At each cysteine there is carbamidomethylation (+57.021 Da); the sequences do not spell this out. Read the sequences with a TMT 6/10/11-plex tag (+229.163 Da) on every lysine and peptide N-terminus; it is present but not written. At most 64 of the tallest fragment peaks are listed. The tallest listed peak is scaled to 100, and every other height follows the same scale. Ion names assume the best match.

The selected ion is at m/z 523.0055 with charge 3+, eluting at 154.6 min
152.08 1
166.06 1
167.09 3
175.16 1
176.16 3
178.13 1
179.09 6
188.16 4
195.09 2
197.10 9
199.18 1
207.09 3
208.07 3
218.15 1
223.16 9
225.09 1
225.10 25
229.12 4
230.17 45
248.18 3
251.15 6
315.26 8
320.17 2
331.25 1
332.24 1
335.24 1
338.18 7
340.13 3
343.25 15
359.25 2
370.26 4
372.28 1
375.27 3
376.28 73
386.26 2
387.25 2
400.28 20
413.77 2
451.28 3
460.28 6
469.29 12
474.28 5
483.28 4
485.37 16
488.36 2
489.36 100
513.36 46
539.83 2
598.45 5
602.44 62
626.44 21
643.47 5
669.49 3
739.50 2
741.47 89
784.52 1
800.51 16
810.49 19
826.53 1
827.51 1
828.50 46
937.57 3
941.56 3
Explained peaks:
y1 +K: 376.28
y2 +I: 489.36
y3 +L: 602.44
y4 +H: 739.50
y4++: 370.26
y5 +S: 826.53
y5++: 413.77
y6 +D: 941.56
b1 +L: 343.25
b2 +G: 400.28
b3 +L: 513.36
b4 +L: 626.44
b5 +D: 741.47
b6 +S: 828.50
b7++ +H: 483.28
b8++ +L: 539.83
y1-NH3: 359.25
b6-H2O: 810.49
b7-H2O++: 474.28
a1: 315.26
a2: 372.28
a3: 485.37
a4: 598.45
a6: 800.51
internal SH-CO: 197.10
internal SH-H2O: 207.09
internal HL-CO: 223.16
internal SH: 225.10
internal LD: 229.12
internal HL: 251.15
internal SHL-H2O: 320.17
internal SHL: 338.18
internal DSH: 340.13
intact tag: 230.17
Putative IDs: {"LGLLDSHLIK": "very strong"}
Mods: only the fixed ones
Chemical formula: C67[13C]8H129N15[15N]2O18
Error: +2.3 ppm
Explained intensity: 90%
Backbone bonds with an ion: 9 of 9
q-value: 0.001
Protein: 14-3-3 protein sigma (SFN, P31947)
Position in protein: 100-109
Peptide ends: one end was not made by the enzyme
Order not shown by the fragments: none

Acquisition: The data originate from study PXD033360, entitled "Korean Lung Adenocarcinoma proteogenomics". Species sampled: Homo sapiens. Conditions of this sample: material: lung tissue; clinical group: never-smoker lung adenocarcinoma without EGFR or ALK alteration; extract: tryptic peptides, high-pH reversed-phase fraction, global proteome; fraction: 24. Protein digestion was performed with trypsin. Spectra from Q Exactive, fragmentation method HCD.